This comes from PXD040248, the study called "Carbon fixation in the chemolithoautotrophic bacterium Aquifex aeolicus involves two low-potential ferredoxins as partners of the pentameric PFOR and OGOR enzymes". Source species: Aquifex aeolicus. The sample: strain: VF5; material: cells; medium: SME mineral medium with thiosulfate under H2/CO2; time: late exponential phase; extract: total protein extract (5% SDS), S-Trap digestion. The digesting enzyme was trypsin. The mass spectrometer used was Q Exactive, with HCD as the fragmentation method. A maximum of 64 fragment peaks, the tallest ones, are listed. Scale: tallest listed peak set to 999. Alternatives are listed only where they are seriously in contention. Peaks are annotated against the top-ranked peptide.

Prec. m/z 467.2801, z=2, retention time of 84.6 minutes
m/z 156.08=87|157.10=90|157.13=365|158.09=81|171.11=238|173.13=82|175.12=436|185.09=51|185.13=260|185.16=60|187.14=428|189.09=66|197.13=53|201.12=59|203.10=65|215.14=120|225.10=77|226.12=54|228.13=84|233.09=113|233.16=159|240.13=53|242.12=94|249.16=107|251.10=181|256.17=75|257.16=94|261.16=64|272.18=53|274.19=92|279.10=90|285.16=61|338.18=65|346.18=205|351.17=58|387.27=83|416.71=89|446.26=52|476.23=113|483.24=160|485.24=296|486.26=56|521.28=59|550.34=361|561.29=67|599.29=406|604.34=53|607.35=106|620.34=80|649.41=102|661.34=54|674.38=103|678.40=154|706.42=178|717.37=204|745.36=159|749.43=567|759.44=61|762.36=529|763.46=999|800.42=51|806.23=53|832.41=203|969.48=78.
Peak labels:
y1	175.12
y2	274.19
y3	387.27
y4	550.34
y5	649.41
y6	706.42
y7	763.46
b2	171.11
b3	228.13
b4	285.16
b8	759.44
y1-NH3	158.09
y2-NH3	257.16
Candidates:
1. GLGGVYLVR (very strong)
Chemical formula: C43H72N12O11
Calculated monoisotopic mass: 932.5444 Da
Error: +1.4 ppm
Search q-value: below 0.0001
Protein: Helicase SMUBP-2/HCS1 1B domain-containing protein (aq_791, O66980)
Protein positions: 61-69
Protein's organism: Aquifex aeolicus